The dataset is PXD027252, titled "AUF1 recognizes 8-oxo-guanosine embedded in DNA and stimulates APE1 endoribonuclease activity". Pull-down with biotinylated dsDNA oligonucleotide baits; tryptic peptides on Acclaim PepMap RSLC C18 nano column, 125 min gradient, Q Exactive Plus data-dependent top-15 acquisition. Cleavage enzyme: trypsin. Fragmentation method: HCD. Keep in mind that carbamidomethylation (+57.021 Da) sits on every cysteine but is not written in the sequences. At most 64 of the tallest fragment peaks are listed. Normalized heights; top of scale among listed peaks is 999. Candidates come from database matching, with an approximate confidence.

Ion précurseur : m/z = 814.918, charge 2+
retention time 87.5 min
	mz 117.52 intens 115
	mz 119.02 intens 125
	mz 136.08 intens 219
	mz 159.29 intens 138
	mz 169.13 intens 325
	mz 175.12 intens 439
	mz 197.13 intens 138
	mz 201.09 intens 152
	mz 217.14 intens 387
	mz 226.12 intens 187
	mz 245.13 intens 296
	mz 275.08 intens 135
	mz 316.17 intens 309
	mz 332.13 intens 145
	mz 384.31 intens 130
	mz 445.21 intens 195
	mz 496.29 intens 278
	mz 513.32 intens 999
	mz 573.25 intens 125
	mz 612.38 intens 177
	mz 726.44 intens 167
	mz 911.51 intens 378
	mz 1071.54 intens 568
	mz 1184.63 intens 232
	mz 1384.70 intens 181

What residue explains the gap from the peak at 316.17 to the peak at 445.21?
The observed gap, 129.04, agrees with the residue mass of glutamate (E), 129.04.

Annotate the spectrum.
y4+ = 513.32, y9+ = 1071.54, y1+ = 175.12, a2+ = 217.14, y8+ = 911.51, internal-VP-CO = 169.13, b3+ = 316.17, b2+ = 245.13, y4-NH3+ = 496.29, y10+ = 1184.63, b4+ = 445.21, internal-PQ = 226.12, y12+ = 1384.70, y5+ = 612.38, y6+ = 726.44, internal-AE = 201.09, internal-MAE = 332.13, internal-VP = 197.13, internal-CN = 275.08

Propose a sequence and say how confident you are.
1) IMAEICNANVPQIR, 99%